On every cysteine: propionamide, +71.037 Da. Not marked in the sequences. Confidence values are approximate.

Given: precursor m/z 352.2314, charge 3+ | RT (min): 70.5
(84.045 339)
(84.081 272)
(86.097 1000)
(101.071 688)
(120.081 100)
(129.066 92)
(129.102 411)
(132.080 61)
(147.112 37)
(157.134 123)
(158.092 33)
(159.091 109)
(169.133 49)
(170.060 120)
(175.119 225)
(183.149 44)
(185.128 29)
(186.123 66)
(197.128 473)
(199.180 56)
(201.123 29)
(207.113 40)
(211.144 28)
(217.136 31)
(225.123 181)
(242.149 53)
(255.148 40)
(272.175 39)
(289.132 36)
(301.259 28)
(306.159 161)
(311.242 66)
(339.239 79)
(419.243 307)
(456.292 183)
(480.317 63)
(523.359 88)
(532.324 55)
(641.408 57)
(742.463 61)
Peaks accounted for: 175.119 y1, 306.159 y2, 419.243 y3, 532.324 y4, 742.463 y6, 185.128 b2, 523.359 b5, 158.092 y1-NH3, 289.132 y2-NH3, 197.128 b4-NH3(2+), 157.134 a2, 183.149 internal PL-CO, 211.144 internal PL, 339.239 internal IKP, 84.081 immonium K-NH3, 86.097 immonium L/I
What it could be:
* AIKPLILMR (high, 99%)
PTMs: none; Elemental formula: C49H91N13O10S; Mass error: -0.8 ppm; Neutral mass: 1053.672 Da; Order taken from the database: A1-I2, P4-L5

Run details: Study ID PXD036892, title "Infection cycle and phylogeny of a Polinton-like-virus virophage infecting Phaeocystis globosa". Protein cleavage by trypsin. Fragmentation = HCD.